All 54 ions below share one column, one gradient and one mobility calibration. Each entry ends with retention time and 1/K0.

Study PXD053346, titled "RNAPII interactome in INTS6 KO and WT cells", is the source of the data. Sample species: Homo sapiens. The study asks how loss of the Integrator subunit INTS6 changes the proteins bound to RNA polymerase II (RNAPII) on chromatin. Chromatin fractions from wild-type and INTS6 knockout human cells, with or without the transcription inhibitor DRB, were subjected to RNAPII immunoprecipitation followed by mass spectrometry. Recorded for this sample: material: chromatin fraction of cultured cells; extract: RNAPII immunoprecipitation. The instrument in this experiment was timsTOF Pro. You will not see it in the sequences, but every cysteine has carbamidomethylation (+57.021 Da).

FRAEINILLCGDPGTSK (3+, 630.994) RT 30.7 min; 1/K0 = 0.809
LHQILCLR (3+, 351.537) RT 19.5 min; 1/K0 = 0.710
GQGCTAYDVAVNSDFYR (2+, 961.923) RT 26.9 min; 1/K0 = 1.107
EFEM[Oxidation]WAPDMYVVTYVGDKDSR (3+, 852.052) RT 36.1 min; 1/K0 = 1.044
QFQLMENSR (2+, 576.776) RT 20.5 min; 1/K0 = 0.869
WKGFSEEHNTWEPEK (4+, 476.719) RT 18.5 min; 1/K0 = 0.807
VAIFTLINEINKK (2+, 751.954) RT 36.6 min; 1/K0 = 1.056
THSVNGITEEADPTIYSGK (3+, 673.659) RT 18.8 min; 1/K0 = 0.868
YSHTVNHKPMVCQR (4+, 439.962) RT 6.4 min; 1/K0 = 0.743
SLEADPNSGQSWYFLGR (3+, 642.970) RT 33.7 min; 1/K0 = 0.879
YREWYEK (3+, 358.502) RT 13.4 min; 1/K0 = 0.680
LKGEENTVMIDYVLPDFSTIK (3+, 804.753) RT 39.9 min; 1/K0 = 0.919
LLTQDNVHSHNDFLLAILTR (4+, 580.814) RT 37.0 min; 1/K0 = 0.836
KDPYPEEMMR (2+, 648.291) RT 16.0 min; 1/K0 = 0.921
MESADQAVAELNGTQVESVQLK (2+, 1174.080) RT 29.7 min; 1/K0 = 1.226
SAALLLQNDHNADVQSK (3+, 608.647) RT 17.3 min; 1/K0 = 0.859
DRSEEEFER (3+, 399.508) RT 9.6 min; 1/K0 = 0.690
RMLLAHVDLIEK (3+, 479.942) RT 23.0 min; 1/K0 = 0.822
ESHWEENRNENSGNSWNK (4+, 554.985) RT 10.6 min; 1/K0 = 0.794
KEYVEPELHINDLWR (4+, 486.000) RT 29.3 min; 1/K0 = 0.801
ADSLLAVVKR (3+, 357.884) RT 21.4 min; 1/K0 = 0.704
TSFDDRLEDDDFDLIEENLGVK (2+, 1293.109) RT 39.8 min; 1/K0 = 1.287
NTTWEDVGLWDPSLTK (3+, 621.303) RT 37.4 min; 1/K0 = 0.852
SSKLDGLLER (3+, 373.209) RT 19.3 min; 1/K0 = 0.719
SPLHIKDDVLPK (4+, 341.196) RT 18.0 min; 1/K0 = 0.706
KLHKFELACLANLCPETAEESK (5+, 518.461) RT 27.0 min; 1/K0 = 0.850
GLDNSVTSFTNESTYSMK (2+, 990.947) RT 27.1 min; 1/K0 = 1.117
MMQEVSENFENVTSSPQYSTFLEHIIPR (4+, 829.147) RT 42.3 min; 1/K0 = 1.012
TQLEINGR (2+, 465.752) RT 13.2 min; 1/K0 = 0.786
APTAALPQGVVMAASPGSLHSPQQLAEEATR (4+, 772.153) RT 32.1 min; 1/K0 = 1.006
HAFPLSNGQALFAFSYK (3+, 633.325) RT 34.4 min; 1/K0 = 0.899
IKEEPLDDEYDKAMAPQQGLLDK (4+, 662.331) RT 24.4 min; 1/K0 = 0.911
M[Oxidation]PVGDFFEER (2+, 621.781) RT 25.5 min; 1/K0 = 0.906
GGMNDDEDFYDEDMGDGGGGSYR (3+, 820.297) RT 24.0 min; 1/K0 = 0.989
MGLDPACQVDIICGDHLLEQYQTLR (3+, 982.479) RT 38.6 min; 1/K0 = 1.039
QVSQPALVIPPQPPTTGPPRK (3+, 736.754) RT 24.3 min; 1/K0 = 0.871
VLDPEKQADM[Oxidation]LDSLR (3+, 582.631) RT 23.0 min; 1/K0 = 0.846
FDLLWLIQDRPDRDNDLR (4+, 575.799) RT 41.0 min; 1/K0 = 0.832
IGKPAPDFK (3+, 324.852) RT 11.3 min; 1/K0 = 0.694
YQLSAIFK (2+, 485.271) RT 29.6 min; 1/K0 = 0.822
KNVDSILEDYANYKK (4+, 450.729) RT 23.6 min; 1/K0 = 0.750
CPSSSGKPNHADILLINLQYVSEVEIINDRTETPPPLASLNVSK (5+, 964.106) RT 41.9 min; 1/K0 = 1.090
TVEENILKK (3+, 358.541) RT 13.1 min; 1/K0 = 0.668
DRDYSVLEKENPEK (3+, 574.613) RT 14.2 min; 1/K0 = 0.838
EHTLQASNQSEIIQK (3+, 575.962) RT 12.9 min; 1/K0 = 0.780
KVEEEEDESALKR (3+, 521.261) RT 8.3 min; 1/K0 = 0.783
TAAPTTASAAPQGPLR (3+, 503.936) RT 15.7 min; 1/K0 = 0.827
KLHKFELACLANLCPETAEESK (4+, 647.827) RT 27.0 min; 1/K0 = 0.904
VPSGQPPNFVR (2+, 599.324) RT 18.0 min; 1/K0 = 0.870
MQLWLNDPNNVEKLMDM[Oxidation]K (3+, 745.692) RT 32.2 min; 1/K0 = 0.904
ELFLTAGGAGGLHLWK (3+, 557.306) RT 35.0 min; 1/K0 = 0.898
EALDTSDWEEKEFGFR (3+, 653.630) RT 30.2 min; 1/K0 = 0.885
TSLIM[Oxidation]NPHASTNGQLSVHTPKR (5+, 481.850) RT 14.4 min; 1/K0 = 0.787
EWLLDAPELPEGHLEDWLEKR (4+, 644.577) RT 41.0 min; 1/K0 = 0.878